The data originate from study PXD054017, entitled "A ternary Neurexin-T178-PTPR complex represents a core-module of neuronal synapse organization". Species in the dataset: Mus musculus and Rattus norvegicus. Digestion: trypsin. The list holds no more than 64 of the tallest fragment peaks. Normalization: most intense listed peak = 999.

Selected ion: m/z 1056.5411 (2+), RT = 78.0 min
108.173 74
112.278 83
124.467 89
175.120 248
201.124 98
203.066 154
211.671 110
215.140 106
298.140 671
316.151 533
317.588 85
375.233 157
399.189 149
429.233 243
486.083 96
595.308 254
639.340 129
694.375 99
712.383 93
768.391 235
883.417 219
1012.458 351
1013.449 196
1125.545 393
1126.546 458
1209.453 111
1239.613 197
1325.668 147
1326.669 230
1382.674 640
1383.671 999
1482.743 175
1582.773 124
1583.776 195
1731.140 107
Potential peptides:
1. DSLLTTVGSLLEDETYTVR - 99%
Modified residues: none
Molecular formula: C91H150N22O35
Mass error: +2.0 ppm
Cleavages seen: 13 of 18
Measured neutral mass: 2111.068 Da
Order taken from the database: D1-S2, T6-V7, S9-L10, T15-Y16, T17-V18
Annotated peaks:
1383.671 y_12 isotope
298.140 b_3-18
1382.674 y_12
316.151 b_3
1126.546 y_9 isotope
1125.545 y_9
1012.458 y_8
175.120 y_1
429.233 b_4
768.391 y_6
1326.669 b_13-18
883.417 y_7
1583.776 y_14 isotope
375.233 y_3
203.066 b_2
1325.668 y_11
639.340 y_5
1582.773 y_14
215.140 int LT
201.124 int SL
712.383 b_7-18